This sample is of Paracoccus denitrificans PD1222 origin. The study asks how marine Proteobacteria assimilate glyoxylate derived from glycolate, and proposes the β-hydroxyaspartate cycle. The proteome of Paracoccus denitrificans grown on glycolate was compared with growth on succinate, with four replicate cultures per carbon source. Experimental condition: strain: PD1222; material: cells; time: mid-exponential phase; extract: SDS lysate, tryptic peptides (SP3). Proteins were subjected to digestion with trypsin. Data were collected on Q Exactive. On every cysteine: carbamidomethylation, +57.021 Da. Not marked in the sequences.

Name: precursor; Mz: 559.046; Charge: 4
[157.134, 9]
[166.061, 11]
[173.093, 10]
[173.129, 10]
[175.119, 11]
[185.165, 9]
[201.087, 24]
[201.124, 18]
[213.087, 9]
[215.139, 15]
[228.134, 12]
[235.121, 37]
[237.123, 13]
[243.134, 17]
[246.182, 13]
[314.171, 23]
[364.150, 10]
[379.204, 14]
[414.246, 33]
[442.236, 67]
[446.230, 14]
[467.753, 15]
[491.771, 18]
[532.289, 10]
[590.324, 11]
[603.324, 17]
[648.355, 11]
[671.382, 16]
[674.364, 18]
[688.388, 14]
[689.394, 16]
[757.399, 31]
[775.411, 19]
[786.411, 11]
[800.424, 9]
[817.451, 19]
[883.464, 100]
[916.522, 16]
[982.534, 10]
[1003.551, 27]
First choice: PHPSIAATYAEIVPDEKPAAR [0.99]
From protein: HemY domain protein (Pden_1995, A1B3J3)
Residues: 320-340
Fragment ions: int AT (173.093), int SI-CO (173.129), y1 (175.119), int AE (201.087), int SI (201.124), int PD (213.087), int EI-CO (215.139), b2 (235.121), int EI (243.134), int AEI (314.171), int YAE (364.150), b8-H2O++ (379.204), y4 (414.246), y8++ (442.236), y9++ (491.771), b5 (532.289), b6 (603.324), y12++ (648.355), y6 (671.382), b7 (674.364), b8-H2O (757.399), b8 (775.411), y7 (786.411), y8 (883.464), y9 (982.534)